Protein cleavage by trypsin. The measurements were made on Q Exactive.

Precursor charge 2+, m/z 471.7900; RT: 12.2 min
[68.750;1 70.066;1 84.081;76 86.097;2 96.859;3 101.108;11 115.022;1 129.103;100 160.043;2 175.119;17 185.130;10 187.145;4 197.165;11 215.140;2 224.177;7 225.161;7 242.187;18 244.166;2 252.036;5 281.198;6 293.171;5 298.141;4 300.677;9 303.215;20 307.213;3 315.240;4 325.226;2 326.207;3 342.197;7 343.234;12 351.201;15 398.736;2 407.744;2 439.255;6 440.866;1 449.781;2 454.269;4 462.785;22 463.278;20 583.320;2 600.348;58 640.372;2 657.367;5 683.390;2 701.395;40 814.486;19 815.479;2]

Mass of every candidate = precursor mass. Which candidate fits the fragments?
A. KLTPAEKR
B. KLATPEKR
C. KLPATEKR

A - KLTPAEKR. Totals of matched b and y ions: 11 for A, 8 for B and 8 for C.

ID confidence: 0.99
What each peak is: 70.07 imm. P | 84.08 imm. K-NH3 | 86.10 imm. L/I | 101.11 a1 | 175.12 y1 | 187.15 internal LT-CO | 215.14 internal LT | 224.18 b2-H2O | 225.16 b2-NH3 | 242.19 b2 | 298.14 internal PAE | 300.68 y5²⁺ | 303.22 y2 | 315.24 a3 | 325.23 b3-H2O | 326.21 b3-NH3 | 342.20 y6-H2O²⁺ | 343.23 b3 | 351.20 y6²⁺ | 398.74 y7-H2O²⁺ | 407.74 y7²⁺ | 462.79 precursor-H2O²⁺ | 463.28 precursor-NH3²⁺ | 583.32 y5-NH3 | 600.35 y5 | 640.37 b6 | 683.39 y6-H2O | 701.40 y6 | 814.49 y7